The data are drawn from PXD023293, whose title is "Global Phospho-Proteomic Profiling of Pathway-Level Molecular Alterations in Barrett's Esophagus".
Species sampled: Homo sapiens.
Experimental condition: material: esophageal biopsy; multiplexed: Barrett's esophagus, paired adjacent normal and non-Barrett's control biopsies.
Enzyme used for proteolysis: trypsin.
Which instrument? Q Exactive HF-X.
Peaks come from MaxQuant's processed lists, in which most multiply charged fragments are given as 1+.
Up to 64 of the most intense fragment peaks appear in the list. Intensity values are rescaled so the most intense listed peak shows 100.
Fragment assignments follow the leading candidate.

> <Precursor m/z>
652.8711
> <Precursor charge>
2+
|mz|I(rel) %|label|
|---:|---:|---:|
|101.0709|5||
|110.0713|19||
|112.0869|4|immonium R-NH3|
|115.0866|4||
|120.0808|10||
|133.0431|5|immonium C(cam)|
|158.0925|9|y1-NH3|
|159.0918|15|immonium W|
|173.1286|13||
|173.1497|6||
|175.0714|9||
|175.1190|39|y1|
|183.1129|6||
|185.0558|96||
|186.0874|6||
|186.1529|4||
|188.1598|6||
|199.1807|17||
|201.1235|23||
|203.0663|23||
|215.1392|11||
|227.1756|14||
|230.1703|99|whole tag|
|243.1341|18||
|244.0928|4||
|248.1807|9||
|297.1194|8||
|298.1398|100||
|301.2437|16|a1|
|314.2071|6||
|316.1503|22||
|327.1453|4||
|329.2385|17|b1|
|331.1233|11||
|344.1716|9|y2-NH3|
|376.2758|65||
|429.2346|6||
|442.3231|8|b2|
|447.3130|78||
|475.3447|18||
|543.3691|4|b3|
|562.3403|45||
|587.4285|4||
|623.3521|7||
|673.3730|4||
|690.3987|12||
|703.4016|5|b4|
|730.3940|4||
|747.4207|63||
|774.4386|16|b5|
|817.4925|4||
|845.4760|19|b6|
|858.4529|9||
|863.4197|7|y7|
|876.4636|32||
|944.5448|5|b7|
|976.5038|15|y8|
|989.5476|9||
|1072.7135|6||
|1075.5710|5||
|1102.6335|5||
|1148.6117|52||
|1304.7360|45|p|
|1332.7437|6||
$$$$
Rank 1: [TMT6plex]-VLTC[Carbamidomethyl]AAVWR
Probability correct: 0.90
Elemental formula: C56[13C]4H98N15[15N]O14S
Monoisotopic mass: 1303.7274 Da
Explained intensity: 27%
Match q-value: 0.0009
Protein match: EARP and GARP complex-interacting protein 1 (EIPR1, Q53HC9)
Organism: Homo sapiens
Order not fixed by the main ion series: none